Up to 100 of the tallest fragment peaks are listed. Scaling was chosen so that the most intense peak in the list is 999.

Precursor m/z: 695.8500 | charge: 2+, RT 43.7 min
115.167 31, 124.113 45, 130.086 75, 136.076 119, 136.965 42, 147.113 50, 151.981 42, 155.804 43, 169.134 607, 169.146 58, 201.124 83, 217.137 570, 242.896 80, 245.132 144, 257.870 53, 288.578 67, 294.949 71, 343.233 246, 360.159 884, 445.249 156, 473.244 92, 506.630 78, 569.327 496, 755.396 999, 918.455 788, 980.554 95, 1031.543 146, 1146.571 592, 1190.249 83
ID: IMDLYGQ[Deamidated]PEPVK
Confidence: secure, 99%
Also possible: none
Chemical formula: C63H99N13O20S
Bond coverage: 7 of 11
Taxon: Homo sapiens
Measured neutral mass: 1389.685 Da
Fragment assignments: y1 = 147.113, y3 = 343.233, y5 = 569.327, y7 = 755.396, y8 = 918.455, y9 = 1031.543, y10 = 1146.571, b2 = 245.132, b3 = 360.159, b4 = 473.244, y1-17 = 130.086, a2 = 217.137, a4 = 445.249, Imm-Y = 136.076

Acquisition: The sample was obtained from Homo sapiens. Protease for the digest: trypsin. Tandem mass spectra were obtained by HCD.